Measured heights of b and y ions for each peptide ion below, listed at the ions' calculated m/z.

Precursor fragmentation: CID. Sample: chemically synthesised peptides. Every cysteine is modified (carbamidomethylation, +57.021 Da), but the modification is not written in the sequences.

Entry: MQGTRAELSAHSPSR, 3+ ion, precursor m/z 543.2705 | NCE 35
pk 175.119 3.0 "y1"
pk 260.106 6.0 "b2"
pk 262.151 1.0 "y2"
pk 292.151 18.0 "y5++"
pk 327.670 5.0 "y6++"
pk 359.204 24.0 "y3"
pk 371.186 5.0 "y7++"
pk 387.682 3.0 "b7++"
pk 427.728 27.0 "y8++"
pk 444.224 3.0 "b8++"
pk 446.236 56.0 "y4"
pk 487.740 4.0 "b9++"
pk 492.249 5.0 "y9++"
pk 523.258 23.0 "b10++"
pk 527.767 10.0 "y10++"
pk 574.277 3.0 "b5"
pk 583.295 38.0 "y5"
pk 591.788 23.0 "b11++"
pk 605.818 3.0 "y11++"
pk 635.304 28.0 "b12++"
pk 645.314 4.0 "b6"
pk 654.332 13.0 "y6"
pk 656.342 5.0 "y12++"
pk 683.830 3.0 "b13++"
pk 684.853 100.0 "y13++"
pk 727.346 5.0 "b14++"
pk 741.364 19.0 "y7"
pk 748.882 39.0 "y14++"
pk 774.356 20.0 "b7"
pk 854.448 2.0 "y8"
pk 887.440 7.0 "b8"
pk 974.472 5.0 "b9"
pk 1045.510 25.0 "b10"

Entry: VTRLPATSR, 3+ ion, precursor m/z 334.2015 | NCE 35
pk 182.103 3.0 "y3++"
pk 201.123 6.0 "b2"
pk 235.658 6.0 "b4++"
pk 262.151 7.0 "y2"
pk 266.148 18.0 "y5++"
pk 284.184 20.0 "b5++"
pk 319.703 31.0 "b6++"
pk 322.690 29.0 "y6++"
pk 357.224 2.0 "b3"
pk 363.199 32.0 "y3"
pk 370.227 6.0 "b7++"
pk 400.741 35.0 "y7++"
pk 434.236 13.0 "y4"
pk 451.264 100.0 "y8++"
pk 470.309 12.0 "b4"
pk 531.289 5.0 "y5"
pk 638.398 2.0 "b6"

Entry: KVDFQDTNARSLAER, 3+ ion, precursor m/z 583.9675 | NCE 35
pk 175.119 2.0 "y1"
pk 228.171 1.0 "b2"
pk 288.161 1.0 "y5++"
pk 343.198 3.0 "b3"
pk 458.752 1.0 "y8++"
pk 488.283 1.0 "y4"
pk 490.266 1.0 "b4"
pk 509.275 31.0 "y9++"
pk 510.243 21.0 "b9++"
pk 566.789 10.0 "y10++"
pk 575.315 11.0 "y5"
pk 630.818 6.0 "y11++"
pk 631.810 5.0 "b11++"
pk 688.352 2.0 "b12++"
pk 704.352 46.0 "y12++"
pk 723.870 2.0 "b13++"
pk 731.416 1.0 "y6"
pk 733.352 10.0 "b6"
pk 761.866 100.0 "y13++"
pk 788.392 8.0 "b14++"
pk 802.453 4.0 "y7"
pk 811.400 82.0 "y14++"

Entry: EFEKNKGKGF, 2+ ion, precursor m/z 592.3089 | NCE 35
pk 223.108 6.8 "y2"
pk 277.118 4.1 "b2"
pk 351.203 4.1 "y3"
pk 388.701 2.7 "b6++"
pk 389.732 15.1 "y7++"
pk 408.224 20.5 "y4"
pk 417.211 2.7 "b7++"
pk 454.253 13.7 "y8++"
pk 481.259 60.3 "b8++"
pk 509.769 56.2 "b9++"
pk 527.788 100.0 "y9++"
pk 534.256 6.8 "b4"
pk 536.319 12.3 "y5"
pk 648.299 2.7 "b5"
pk 650.362 37.0 "y6"
pk 776.394 8.2 "b6"
pk 778.457 20.5 "y7"
pk 833.415 2.7 "b7"
pk 907.500 13.7 "y8"
pk 1018.532 2.7 "b9"
pk 1054.568 26.0 "y9"

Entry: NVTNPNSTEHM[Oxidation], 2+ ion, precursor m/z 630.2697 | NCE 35
pk 214.119 26.0 "b2"
pk 303.112 3.0 "y2"
pk 315.166 7.0 "b3"
pk 367.642 2.0 "y6++"
pk 416.169 7.0 "y7++"
pk 429.209 12.0 "b4"
pk 432.155 4.0 "y3"
pk 473.190 4.0 "y8++"
pk 523.714 27.0 "y9++"
pk 526.262 2.0 "b5"
pk 533.202 9.0 "y4"
pk 547.747 13.0 "b10++"
pk 573.248 12.0 "y10++"
pk 620.234 3.0 "y5"
pk 727.337 6.0 "b7"
pk 734.277 4.0 "y6"
pk 828.385 2.0 "b8"
pk 831.330 100.0 "y7"
pk 945.373 40.0 "y8"
pk 957.427 1.0 "b9"
pk 1046.421 80.0 "y9"
pk 1094.486 3.0 "b10"

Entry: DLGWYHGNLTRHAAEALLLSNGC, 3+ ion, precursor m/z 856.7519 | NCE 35
pk 350.113 2.0 "y3"
pk 437.145 5.0 "y4"
pk 472.219 1.0 "b4"
pk 550.229 8.0 "y5"
pk 635.282 1.0 "b5"
pk 657.323 1.0 "b11++"
pk 663.313 6.0 "y6"
pk 725.852 2.0 "b12++"
pk 756.883 1.0 "y14++"
pk 761.371 8.0 "b13++"
pk 772.341 4.0 "b6"
pk 776.397 6.0 "y7"
pk 796.889 5.0 "b14++"
pk 813.425 12.0 "y15++"
pk 829.363 2.0 "b7"
pk 847.434 2.0 "y8"
pk 861.411 3.0 "b15++"
pk 896.929 33.0 "b16++"
pk 898.957 2.0 "y17++"
pk 943.406 1.0 "b8"
pk 953.471 69.0 "b17++"
pk 967.487 5.0 "y18++"
pk 1010.013 100.0 "b18++"
pk 1047.514 1.0 "y10"
pk 1049.018 9.0 "y19++"
pk 1066.555 97.0 "b19++"
pk 1110.071 24.0 "b20++"
pk 1118.551 7.0 "y11"
pk 1142.058 1.0 "y20++"
pk 1167.093 26.0 "b21++"
pk 1170.569 5.0 "y21++"
pk 1195.604 47.0 "b22++"

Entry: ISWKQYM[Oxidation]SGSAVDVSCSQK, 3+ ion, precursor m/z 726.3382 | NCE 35
pk 258.152 2.0 "b4++"
pk 261.621 2.0 "y4++"
pk 275.171 3.0 "y2"
pk 305.137 1.0 "y5++"
pk 322.182 2.0 "b5++"
pk 354.671 1.0 "y6++"
pk 362.203 9.0 "y3"
pk 387.203 3.0 "b3"
pk 403.713 2.0 "b6++"
pk 412.184 5.0 "y7++"
pk 461.719 5.0 "y8++"
pk 477.231 6.0 "b7++"
pk 497.237 5.0 "y9++"
pk 515.298 4.0 "b4"
pk 520.747 4.0 "b8++"
pk 522.234 29.0 "y4"
pk 540.753 5.0 "y10++"
pk 549.258 6.0 "b9++"
pk 569.264 4.0 "y11++"
pk 592.774 12.0 "b10++"
pk 609.266 60.0 "y5"
pk 612.780 9.0 "y12++"
pk 628.292 41.0 "b11++"
pk 643.356 7.0 "b5"
pk 677.827 43.0 "b12++"
pk 686.298 5.0 "y13++"
pk 708.334 83.0 "y6"
pk 735.340 14.0 "b13++"
pk 767.829 3.0 "y14++"
pk 784.874 43.0 "b14++"
pk 806.420 14.0 "b6"
pk 823.361 100.0 "y7"
pk 828.390 31.0 "b15++"
pk 831.859 4.0 "y15++"
pk 895.906 4.0 "y16++"
pk 908.406 14.0 "b16++"
pk 922.430 47.0 "y8"
pk 951.922 8.0 "b17++"
pk 953.455 9.0 "b7"
pk 988.946 9.0 "y17++"
pk 993.467 15.0 "y9"
pk 1015.951 24.0 "b18++"
pk 1032.462 5.0 "y18++"
pk 1040.487 4.0 "b8"
pk 1080.499 6.0 "y10"
pk 1097.508 4.0 "b9"
pk 1137.521 2.0 "y11"
pk 1184.541 4.0 "b10"
pk 1224.552 4.0 "y12"
pk 1255.578 5.0 "b11"
pk 1354.646 1.0 "b12"

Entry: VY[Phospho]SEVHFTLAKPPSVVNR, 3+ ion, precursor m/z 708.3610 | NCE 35
pk 287.669 2.0 "y5++"
pk 336.195 6.0 "y6++"
pk 343.105 7.0 "b2"
pk 384.722 47.0 "y7++"
pk 388.230 3.0 "y3"
pk 398.157 15.0 "b6++"
pk 430.137 3.0 "b3"
pk 448.769 7.0 "y8++"
pk 471.691 4.0 "b7++"
pk 484.288 5.0 "y9++"
pk 487.299 8.0 "y4"
pk 522.215 9.0 "b8++"
pk 540.830 5.0 "y10++"
pk 559.180 9.0 "b4"
pk 574.331 8.0 "y5"
pk 578.757 6.0 "b9++"
pk 591.354 9.0 "y11++"
pk 614.276 10.0 "b10++"
pk 658.248 9.0 "b5"
pk 664.888 16.0 "y12++"
pk 671.383 30.0 "y6"
pk 678.323 13.0 "b11++"
pk 726.850 9.0 "b12++"
pk 733.417 11.0 "y13++"
pk 768.436 100.0 "y7"
pk 775.376 3.0 "b13++"
pk 782.952 11.0 "y14++"
pk 795.307 8.0 "b6"
pk 818.892 5.0 "b14++"
pk 847.473 8.0 "y15++"
pk 868.426 4.0 "b15++"
pk 890.989 35.0 "y16++"
pk 896.531 6.0 "y8"
pk 917.961 4.0 "b16++"
pk 942.376 6.0 "b7"
pk 967.568 6.0 "y9"
pk 974.982 5.0 "b17++"
pk 1012.504 6.0 "y17++"
pk 1043.423 7.0 "b8"
pk 1080.652 1.0 "y10"
pk 1156.507 8.0 "b9"
pk 1181.700 1.0 "y11"
pk 1227.545 38.0 "b10"
pk 1355.640 18.0 "b11"

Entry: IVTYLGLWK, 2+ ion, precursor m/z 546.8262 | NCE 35
pk 213.160 18.0 "b2"
pk 314.207 4.0 "b3"
pk 333.192 3.0 "y2"
pk 440.750 4.0 "y7++"
pk 446.276 3.0 "y3"
pk 477.271 2.0 "b4"
pk 490.284 2.0 "y8++"
pk 503.298 13.0 "y4"
pk 590.355 5.0 "b5"
pk 616.382 7.0 "y5"
pk 647.376 2.0 "b6"
pk 760.460 2.0 "b7"
pk 779.445 9.0 "y6"
pk 880.493 100.0 "y7"
pk 946.540 3.0 "b8"
pk 979.561 2.0 "y8"

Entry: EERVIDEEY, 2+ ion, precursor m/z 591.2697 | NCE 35
pk 182.081 42.0 "y1"
pk 259.092 6.0 "b2"
pk 311.124 17.0 "y2"
pk 415.194 8.0 "b3"
pk 436.211 5.0 "b7++"
pk 440.166 8.0 "y3"
pk 500.733 64.0 "b8++"
pk 514.262 9.0 "b4"
pk 555.193 40.0 "y4"
pk 627.346 56.0 "b5"
pk 668.277 9.0 "y5"
pk 742.373 21.0 "b6"
pk 767.346 6.0 "y6"
pk 871.416 42.0 "b7"
pk 923.447 5.0 "y7"
pk 1000.458 100.0 "b8"

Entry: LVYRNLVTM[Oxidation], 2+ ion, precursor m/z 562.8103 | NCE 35
pk 166.053 4.0 "y1"
pk 213.160 4.0 "b2"
pk 267.101 47.0 "y2"
pk 366.169 12.0 "y3"
pk 375.202 1.0 "y6++"
pk 376.223 3.0 "b3"
pk 456.734 6.0 "y7++"
pk 479.253 2.0 "y4"
pk 480.287 2.0 "b8++"
pk 506.268 5.0 "y8++"
pk 532.324 8.0 "b4"
pk 593.296 3.0 "y5"
pk 646.367 3.0 "b5"
pk 749.397 3.0 "y6"
pk 759.451 24.0 "b6"
pk 858.520 100.0 "b7"
pk 912.461 29.0 "y7"
pk 959.567 26.0 "b8"

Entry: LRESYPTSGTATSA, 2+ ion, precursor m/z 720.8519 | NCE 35
pk 270.192 2.0 "b2"
pk 278.135 4.0 "y3"
pk 349.172 2.0 "y4"
pk 399.235 2.0 "b3"
pk 450.219 1.0 "y5"
pk 486.267 5.0 "b4"
pk 507.241 5.0 "y6"
pk 546.770 2.0 "b10++"
pk 582.288 7.0 "b11++"
pk 594.273 8.0 "y7"
pk 632.812 36.0 "b12++"
pk 649.330 100.0 "b5"
pk 664.310 2.0 "y13++"
pk 676.328 23.0 "b13++"
pk 695.321 2.0 "y8"
pk 746.383 2.0 "b6"
pk 792.373 77.0 "y9"
pk 847.431 13.0 "b7"
pk 934.463 10.0 "b8"
pk 955.437 4.0 "y10"
pk 991.484 4.0 "b9"
pk 1092.532 11.0 "b10"
pk 1163.569 23.0 "b11"
pk 1171.511 3.0 "y12"
pk 1264.617 5.0 "b12"

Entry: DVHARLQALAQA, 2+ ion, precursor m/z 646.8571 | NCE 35
pk 218.114 3.0 "y2"
pk 289.151 10.0 "y3"
pk 346.696 2.0 "b6++"
pk 352.162 1.0 "b3"
pk 402.235 6.0 "y4"
pk 410.725 15.0 "b7++"
pk 423.199 2.0 "b4"
pk 446.243 8.0 "b8++"
pk 471.280 4.0 "y9++"
pk 473.272 13.0 "y5"
pk 502.785 25.0 "b9++"
pk 538.304 31.0 "b10++"
pk 539.809 19.0 "y10++"
pk 579.300 6.0 "b5"
pk 589.344 14.0 "y11++"
pk 601.330 9.0 "y6"
pk 602.333 100.0 "b11++"
pk 692.384 5.0 "b6"
pk 714.414 2.0 "y7"
pk 820.442 24.0 "b7"
pk 870.516 1.0 "y8"
pk 891.480 11.0 "b8"
pk 941.553 3.0 "y9"
pk 1004.564 27.0 "b9"
pk 1075.601 22.0 "b10"